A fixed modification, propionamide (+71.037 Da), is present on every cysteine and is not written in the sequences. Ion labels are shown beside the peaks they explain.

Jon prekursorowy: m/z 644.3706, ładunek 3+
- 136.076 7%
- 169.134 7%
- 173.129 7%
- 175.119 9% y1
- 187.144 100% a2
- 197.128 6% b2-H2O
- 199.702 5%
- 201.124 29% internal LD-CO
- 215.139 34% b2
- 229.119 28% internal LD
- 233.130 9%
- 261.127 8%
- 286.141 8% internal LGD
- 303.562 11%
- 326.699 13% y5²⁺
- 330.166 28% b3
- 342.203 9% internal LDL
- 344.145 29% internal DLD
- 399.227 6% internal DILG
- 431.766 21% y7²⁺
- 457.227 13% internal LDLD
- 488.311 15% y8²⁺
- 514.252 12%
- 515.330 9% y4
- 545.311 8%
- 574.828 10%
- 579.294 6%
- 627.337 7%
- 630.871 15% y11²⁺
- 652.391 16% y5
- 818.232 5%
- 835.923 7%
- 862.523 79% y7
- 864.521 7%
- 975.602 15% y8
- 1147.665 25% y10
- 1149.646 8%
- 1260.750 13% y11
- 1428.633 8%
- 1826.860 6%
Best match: TLDLDILGDIPLHLNIR (99%)
Chemical formula: C87H147N23O26
Theoretical neutral mass: 1930.0888 Da
Precursor mass error: +0.6 ppm
Share of listed intensity explained: 79%
Species: Bos taurus
Neutral mass: 1930.090 Da

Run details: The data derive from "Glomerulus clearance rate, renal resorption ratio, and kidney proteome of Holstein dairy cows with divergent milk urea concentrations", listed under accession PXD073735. This sample is of Bos taurus origin. The study asks why Holstein dairy cows with high milk urea concentrations have lower renal clearance of urea, uric acid and creatinine. It compares renal clearance and the kidney cortex and medulla proteome of 9 high-milk-urea cows with 9 low-milk-urea cows kept on the same diet. Conditions of this sample: strain: German Holstein; material: kidney cortex and medulla; medium: total mixed ration, 15% crude protein. The peptides result from digestion with trypsin. Recorded on Q Exactive HF.